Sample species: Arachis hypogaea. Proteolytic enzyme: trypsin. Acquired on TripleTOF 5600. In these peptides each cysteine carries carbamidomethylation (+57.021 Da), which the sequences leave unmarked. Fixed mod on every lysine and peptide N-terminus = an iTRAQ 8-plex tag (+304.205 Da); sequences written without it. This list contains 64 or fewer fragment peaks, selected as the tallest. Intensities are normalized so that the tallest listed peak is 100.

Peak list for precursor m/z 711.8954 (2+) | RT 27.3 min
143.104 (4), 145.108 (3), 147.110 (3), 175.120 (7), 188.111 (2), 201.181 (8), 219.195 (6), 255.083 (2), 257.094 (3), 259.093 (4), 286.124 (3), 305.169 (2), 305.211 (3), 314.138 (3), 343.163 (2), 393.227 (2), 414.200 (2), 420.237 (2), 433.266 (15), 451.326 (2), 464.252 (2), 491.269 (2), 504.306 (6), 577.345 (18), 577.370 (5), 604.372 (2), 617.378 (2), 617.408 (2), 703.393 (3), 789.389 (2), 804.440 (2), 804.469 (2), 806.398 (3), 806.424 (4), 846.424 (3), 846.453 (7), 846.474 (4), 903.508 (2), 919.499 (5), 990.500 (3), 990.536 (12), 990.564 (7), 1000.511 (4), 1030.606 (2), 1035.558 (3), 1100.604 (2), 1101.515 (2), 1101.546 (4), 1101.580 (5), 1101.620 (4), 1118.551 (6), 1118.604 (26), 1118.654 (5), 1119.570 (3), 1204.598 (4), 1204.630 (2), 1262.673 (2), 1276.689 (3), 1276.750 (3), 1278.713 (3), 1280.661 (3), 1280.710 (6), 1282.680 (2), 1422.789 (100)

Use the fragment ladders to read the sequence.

With a charge of 2+, the precursor at m/z 711.8954 amounts to 1421.776 Da as a neutral molecule.

Beginning at water plus a proton (19.018), read the y ions from the C-terminus:
y1 175.120: +156.102 = R
y3 393.227: +218.107 = perhaps A + F (order unknown)
y5 577.345: +184.118 = perhaps A + L/I (order unknown)
y7 806.424: +229.079 = perhaps D + N (order unknown)
y8 919.499: +113.075 = L/I
y9 990.536: +71.037 = A
Step from the last y ion to MH+: 432.25 = Q with the terminal +304.21

b ions: N-terminus first, starting mass one proton (1.007):
b1 433.266: +432.259 = Q with the terminal +304.21
b2 504.306: +71.040 = A
b ion 846.453: +342.147 = a gap, left open
b ion 1101.620: +255.167 = perhaps R + V (order unknown)
Remaining mass between the last b ion and MH+ - H2O: 303.15 = perhaps F + R, or M(+15.99) + R (order unknown)

Between the cleavages of b 1101.620 and y 393.227, by the precursor mass: 71.06 = A
Between the cleavages of b 1101.620 and y 175.120, by the precursor mass: 147.05 = F

The steps fix QAL<gap 229.079><gap 184.118>AFR, where a mass stands for residues that they leave open. Leu and Ile weigh the same, so both are written L.

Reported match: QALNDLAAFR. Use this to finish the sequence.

ND accounts for the 229.079 gap (calc. 229.070).
LA accounts for the 184.118 gap (calc. 184.121).
The whole peptide comes to 1421.793 Da, against 1421.776 measured.

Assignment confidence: 0.99
Explained peaks: 175.120 -> y(1) +R; 393.227 -> y(3) +AF; 577.345 -> y(5) +LA; 806.424 -> y(7) +ND; 919.499 -> y(8) +L; 990.536 -> y(9) +A; 433.266 -> b(1) +Q; 504.306 -> b(2) +A; 846.453 -> b(5) +LND; 1101.620 -> b(8) +LAA; 789.389 -> y(7)-17; 703.393 -> precursor-17^2; 343.163 -> int(LND); 414.200 -> int(ALND); 305.211 -> intact tag